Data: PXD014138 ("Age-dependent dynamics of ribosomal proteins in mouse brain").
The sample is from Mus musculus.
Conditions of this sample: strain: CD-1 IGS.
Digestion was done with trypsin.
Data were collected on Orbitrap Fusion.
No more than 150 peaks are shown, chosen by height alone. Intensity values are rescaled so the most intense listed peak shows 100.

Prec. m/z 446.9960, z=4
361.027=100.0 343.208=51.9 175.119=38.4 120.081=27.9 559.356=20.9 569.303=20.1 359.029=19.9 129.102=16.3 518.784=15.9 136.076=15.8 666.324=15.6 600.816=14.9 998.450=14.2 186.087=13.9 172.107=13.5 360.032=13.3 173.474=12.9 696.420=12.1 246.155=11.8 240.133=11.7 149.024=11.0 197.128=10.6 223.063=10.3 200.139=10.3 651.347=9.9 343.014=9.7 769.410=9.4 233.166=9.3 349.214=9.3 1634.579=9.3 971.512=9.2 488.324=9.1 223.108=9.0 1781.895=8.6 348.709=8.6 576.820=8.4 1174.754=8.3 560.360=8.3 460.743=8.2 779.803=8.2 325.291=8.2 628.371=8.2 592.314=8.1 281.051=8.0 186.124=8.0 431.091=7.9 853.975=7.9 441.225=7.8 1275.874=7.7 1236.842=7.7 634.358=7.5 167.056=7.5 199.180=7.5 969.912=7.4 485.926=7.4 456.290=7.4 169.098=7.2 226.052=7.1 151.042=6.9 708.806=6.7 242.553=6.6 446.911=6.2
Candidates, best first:
#1 TLRKEPVFNDELPAR (confidence 99%)
Chemical formula: C79H129N23O24 | Cleavages seen: 7 of 14 | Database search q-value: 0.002 | Source protein: Flavin-containing monooxygenase 3 (Fmo3, P97501) | Position in protein: 277-291 | Taxon: Mus musculus | Precursor neutral mass: 1783.955 Da
Peak identities: {"120.081": "imm F", "172.107": "y3^2", "175.119": "y1", "186.124": "b3^2", "197.128": "b2-18", "246.155": "y2", "343.208": "y3", "456.290": "y4", "592.314": "b10-17^2", "600.816": "b10^2", "628.371": "b5"}